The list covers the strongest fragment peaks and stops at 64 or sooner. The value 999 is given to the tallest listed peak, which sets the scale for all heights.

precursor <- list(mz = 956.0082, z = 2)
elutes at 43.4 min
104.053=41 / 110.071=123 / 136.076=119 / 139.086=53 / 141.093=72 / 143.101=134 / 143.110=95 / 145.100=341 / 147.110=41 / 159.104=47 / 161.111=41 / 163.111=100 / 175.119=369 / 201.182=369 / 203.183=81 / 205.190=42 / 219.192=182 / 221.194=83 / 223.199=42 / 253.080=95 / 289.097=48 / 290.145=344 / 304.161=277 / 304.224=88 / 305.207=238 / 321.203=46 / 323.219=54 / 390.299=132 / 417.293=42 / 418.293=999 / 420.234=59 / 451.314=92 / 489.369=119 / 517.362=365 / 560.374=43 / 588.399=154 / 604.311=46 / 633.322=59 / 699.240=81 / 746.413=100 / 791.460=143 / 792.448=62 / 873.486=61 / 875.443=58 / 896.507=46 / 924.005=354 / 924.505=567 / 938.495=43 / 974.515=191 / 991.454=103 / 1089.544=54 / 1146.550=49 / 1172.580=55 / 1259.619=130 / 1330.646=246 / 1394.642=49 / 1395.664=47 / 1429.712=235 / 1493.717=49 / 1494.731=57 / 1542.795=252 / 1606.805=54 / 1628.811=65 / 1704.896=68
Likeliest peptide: (itraq8)-LVASM(ox)DVELTVEER
ID confidence: 0.99
Mods: an iTRAQ 8-plex tag on the N-terminus and oxidation on M5; Error: +2.4 ppm; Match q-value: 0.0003; Observed mass: 1910.002 Da
Ion assignments:
ion	m/z
y1	175.119
y2	304.161
y5	633.322
y6	746.413
y7	875.443
y8	974.515
y9	1089.544
y12	1394.642
y13	1493.717
b1	418.293
b2	517.362
b3	588.399
y10-CH4SO	1172.580
y12-CH4SO	1330.646
y13-CH4SO	1429.712
a1	390.299
a2	489.369
parent-CH4SO++	924.005
Imm-M	104.053
parent-CH4SO++ M+1	924.505
y13 M+1	1494.731

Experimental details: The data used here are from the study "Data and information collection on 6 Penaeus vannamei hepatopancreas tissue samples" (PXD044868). The sample material stems from Penaeus vannamei. The sample: material: hepatopancreas; treatment: white spot syndrome virus infection; time: 12 h post infection. Enzyme used for proteolysis: trypsin. Acquisition was done on Q Exactive HF.